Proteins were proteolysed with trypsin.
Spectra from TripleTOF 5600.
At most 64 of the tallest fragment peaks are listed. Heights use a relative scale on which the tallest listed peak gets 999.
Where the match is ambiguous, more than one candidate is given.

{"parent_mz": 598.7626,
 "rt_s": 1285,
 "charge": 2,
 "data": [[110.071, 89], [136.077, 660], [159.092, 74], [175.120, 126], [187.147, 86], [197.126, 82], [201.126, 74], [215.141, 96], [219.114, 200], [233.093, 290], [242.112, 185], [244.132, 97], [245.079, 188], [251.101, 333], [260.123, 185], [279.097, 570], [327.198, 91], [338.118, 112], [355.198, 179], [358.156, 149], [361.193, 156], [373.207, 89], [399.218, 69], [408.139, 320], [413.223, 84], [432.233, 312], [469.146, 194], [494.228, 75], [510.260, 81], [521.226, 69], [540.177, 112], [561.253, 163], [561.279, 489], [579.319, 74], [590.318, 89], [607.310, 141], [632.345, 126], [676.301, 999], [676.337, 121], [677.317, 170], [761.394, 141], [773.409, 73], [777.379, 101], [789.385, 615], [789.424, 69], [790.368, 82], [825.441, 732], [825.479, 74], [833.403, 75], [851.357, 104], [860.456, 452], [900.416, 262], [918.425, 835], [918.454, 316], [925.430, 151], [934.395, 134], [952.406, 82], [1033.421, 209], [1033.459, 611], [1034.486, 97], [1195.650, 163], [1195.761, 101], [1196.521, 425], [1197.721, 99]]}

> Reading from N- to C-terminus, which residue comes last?
Arginine (R).

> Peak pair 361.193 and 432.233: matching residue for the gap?
The match is alanine (A): gap 71.040, residue mass 71.037.

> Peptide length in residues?
Peptide length = 9 residues.

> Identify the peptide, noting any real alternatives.
YDELDEAWR
P(correct): 0.99

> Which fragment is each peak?
Imm-Y 136.077
Imm-W 159.092
y1 175.120
a2 251.101
b2 279.097
y2 361.193
b3 408.139
y3 432.233
b4 521.226
y4 561.279
y5 676.301
y6 789.385
y7-H2O 900.416
y7 918.425
y8 1033.459
precursor 1196.521

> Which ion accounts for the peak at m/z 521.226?
The ion b4 accounts for m/z 521.226: the first 4 residues (YDEL), charge 1+.

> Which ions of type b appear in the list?
b2, b3 and b4.